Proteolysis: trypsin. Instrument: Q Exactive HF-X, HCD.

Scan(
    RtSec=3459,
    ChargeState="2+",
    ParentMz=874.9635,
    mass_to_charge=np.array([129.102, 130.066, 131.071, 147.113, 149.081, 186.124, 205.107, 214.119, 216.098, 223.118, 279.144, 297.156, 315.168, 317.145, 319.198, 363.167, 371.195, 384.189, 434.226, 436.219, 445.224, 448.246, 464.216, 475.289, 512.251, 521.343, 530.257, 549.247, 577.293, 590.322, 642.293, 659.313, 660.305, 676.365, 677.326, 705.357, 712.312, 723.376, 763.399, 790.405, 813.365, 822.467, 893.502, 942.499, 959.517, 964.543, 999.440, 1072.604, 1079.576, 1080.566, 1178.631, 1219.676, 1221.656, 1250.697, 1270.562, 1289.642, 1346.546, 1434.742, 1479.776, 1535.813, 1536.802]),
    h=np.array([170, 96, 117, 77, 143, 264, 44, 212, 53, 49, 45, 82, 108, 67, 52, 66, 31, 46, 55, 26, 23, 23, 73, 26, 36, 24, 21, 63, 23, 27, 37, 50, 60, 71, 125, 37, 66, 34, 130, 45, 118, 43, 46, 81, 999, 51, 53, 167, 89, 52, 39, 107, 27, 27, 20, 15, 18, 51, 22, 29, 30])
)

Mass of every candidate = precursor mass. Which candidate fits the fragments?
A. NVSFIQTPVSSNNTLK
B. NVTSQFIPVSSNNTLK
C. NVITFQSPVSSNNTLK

NVTSQFIPVSSNNTLK, listed as B. Matched fragment ions of the b and y series: 8 for A, 13 for B and 8 for C.

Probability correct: 0.99
Fragment assignments: y1 (147.113); y4 (475.289); y6 (676.365); y7 (763.399); y9 (959.517); y10 (1072.604); y11 (1219.676); y14 (1535.813); b2 (214.119); b3 (315.168); b5 (530.257); b6 (677.326); b7 (790.405); y1-18 (129.102); y9-17 (942.499); b3-18 (297.156); b4-18 (384.189); b5-18 (512.251); b6-18 (659.313); b6-17 (660.305); a2 (186.124); int SQ (216.098); int TSQ (317.145); int SQF (363.167); int PVSS (371.195); int TSQF (464.216)